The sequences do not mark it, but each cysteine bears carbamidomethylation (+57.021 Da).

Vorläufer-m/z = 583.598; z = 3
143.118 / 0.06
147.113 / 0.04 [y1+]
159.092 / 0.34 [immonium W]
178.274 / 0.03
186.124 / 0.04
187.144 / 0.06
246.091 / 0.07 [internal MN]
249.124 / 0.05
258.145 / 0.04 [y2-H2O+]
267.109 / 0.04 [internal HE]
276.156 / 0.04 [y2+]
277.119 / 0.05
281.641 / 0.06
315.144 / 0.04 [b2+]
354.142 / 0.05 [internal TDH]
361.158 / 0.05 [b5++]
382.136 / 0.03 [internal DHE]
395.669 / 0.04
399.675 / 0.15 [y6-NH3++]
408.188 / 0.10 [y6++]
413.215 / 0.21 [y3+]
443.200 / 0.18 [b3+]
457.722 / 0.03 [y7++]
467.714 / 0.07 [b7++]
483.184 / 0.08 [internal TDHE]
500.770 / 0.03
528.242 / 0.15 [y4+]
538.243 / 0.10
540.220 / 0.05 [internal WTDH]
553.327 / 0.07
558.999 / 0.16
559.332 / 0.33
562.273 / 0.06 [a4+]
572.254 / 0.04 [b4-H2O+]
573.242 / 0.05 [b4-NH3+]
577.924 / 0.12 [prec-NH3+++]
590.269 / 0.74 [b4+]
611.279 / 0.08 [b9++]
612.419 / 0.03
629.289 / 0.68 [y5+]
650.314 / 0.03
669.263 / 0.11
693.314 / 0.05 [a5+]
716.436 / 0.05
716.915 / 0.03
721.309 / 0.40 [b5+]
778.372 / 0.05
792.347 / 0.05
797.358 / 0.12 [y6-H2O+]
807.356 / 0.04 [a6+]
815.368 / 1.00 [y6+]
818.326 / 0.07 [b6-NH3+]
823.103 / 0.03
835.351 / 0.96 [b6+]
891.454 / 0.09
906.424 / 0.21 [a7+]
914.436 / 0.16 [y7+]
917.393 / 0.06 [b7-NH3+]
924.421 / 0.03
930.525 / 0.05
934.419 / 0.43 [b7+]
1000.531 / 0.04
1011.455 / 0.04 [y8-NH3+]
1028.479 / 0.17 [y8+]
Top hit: [Carbamyl]-DRQFMNVWTDHEK
Certainty: probable, 90%
Modified residues: carbamylation on the N-terminus
Explained intensity: 81%
Bonds covered: 11 of 12
Residues the ladder does not order: D1-R2

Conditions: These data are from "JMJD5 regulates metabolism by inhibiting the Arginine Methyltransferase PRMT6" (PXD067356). Organisms in this study: Homo sapiens and Mus musculus. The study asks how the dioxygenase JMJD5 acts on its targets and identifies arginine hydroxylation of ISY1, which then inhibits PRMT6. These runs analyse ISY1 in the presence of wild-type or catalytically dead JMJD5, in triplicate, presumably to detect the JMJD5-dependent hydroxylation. The enzyme used for digestion was trypsin. The spectra come from Orbitrap Fusion Lumos, and fragmentation was by HCD.